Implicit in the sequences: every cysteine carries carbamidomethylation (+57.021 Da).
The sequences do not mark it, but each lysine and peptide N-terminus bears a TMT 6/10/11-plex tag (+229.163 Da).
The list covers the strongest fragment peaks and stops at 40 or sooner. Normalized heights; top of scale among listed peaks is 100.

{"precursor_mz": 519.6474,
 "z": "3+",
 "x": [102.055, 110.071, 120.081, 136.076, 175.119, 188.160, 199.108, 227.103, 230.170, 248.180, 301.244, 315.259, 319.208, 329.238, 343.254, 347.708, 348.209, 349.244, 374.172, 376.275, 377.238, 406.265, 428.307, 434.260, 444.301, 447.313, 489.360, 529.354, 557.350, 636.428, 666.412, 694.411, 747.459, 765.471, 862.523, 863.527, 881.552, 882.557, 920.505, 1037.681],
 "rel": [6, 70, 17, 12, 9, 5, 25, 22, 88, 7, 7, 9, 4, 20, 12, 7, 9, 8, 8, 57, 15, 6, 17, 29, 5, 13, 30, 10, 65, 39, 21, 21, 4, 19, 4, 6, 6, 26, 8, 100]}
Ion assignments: y1 +K (376.28); y2 +L (489.36); y3 +F (636.43); y4 +E (765.47); y5 +P (862.52); b1 +V (329.24); b2 +V (428.31); b3 +E (557.35); b4 +H (694.41); b4++ (347.71); b6 +PE (920.51); y4-H2O (747.46); a1 (301.24); a3 (529.35); a4 (666.41); PE-CO internal (199.11); PE internal (227.10); PEF internal (374.17); imm. E (102.06); imm. H (110.07); imm. F (120.08); tag ion (230.17); b4++ isotope (348.21); y5 isotope (863.53)
ID: VVEHPEFLK isolated at M+1 - fairly high, 90%; else FGIFM[Oxidation]VQLK - very low, 5%
Different peptides fit this precursor.
Modified residues: only the fixed ones
Elemental formula: C68[13C]8H120N14[15N]2O18
Calculated monoisotopic mass: 1554.9176 Da
Observed mass: 1555.920 Da (M+1 peak)
Order taken from the database: none

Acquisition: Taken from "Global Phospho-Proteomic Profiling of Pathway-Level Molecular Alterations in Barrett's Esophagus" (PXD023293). Taxonomy: Homo sapiens. The sample: material: esophageal biopsy; multiplexed: Barrett's esophagus, paired adjacent normal and non-Barrett's control biopsies. Protease used: trypsin. The mass spectrometer was Q Exactive HF-X. Fragment peaks have been charge-reduced to 1+ wherever their charge could be determined.